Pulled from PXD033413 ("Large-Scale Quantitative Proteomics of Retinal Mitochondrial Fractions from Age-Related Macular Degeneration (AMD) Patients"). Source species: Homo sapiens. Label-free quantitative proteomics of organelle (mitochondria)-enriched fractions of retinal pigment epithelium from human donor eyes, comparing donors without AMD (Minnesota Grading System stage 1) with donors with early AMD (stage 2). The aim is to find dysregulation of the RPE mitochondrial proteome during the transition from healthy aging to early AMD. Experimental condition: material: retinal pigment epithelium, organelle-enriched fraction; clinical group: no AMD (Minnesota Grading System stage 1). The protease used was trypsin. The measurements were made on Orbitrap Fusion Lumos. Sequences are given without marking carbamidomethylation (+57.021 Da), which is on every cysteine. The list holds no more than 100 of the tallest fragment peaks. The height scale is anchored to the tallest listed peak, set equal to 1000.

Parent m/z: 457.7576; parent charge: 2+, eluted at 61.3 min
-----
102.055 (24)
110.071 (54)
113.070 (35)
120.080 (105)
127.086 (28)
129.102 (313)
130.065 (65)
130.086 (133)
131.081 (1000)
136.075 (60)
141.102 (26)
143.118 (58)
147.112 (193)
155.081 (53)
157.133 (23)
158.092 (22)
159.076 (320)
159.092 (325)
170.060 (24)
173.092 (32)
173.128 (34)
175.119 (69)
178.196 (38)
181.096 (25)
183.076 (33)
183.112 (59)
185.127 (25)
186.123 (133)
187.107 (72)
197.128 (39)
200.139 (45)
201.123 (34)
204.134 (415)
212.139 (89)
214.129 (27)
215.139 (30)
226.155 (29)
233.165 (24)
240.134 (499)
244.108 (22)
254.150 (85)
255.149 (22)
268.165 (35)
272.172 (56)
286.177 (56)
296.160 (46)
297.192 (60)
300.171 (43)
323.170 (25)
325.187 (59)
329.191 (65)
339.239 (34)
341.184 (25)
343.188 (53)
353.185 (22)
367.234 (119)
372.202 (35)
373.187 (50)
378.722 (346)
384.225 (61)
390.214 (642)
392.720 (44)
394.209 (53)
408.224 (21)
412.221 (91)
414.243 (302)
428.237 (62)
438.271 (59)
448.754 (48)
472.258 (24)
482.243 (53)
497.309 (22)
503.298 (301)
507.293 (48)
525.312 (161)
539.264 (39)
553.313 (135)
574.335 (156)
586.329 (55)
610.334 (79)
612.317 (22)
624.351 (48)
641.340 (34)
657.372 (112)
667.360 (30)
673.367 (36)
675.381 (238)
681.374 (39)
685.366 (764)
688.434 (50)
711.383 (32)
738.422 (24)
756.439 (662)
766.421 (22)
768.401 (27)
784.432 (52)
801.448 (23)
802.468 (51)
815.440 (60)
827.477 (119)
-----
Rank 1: VPQTWVGK
Conf.: 90%
Calculated mass: 913.5022 Da | Precursor mass error: -1.6 ppm | Matched intensity: 19% | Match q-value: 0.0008 | Taxon: Homo sapiens | Observed mass: 913.501 Da
Peak labels: y1+ (147.112); y2+ (204.134); y7+ (815.440); y7++ (408.224); b2+ (197.128); b3+ (325.187); b5+ (612.317); b6+ (711.383); b7+ (768.401); y1-H2O+ (129.102); y1-NH3+ (130.086); y2-H2O+ (186.123); y2-NH3+ (187.107); y3-NH3+ (286.177); y4-NH3+ (472.258); a3+ (297.192); precursor-H2O++ (448.754); immonium W (159.092)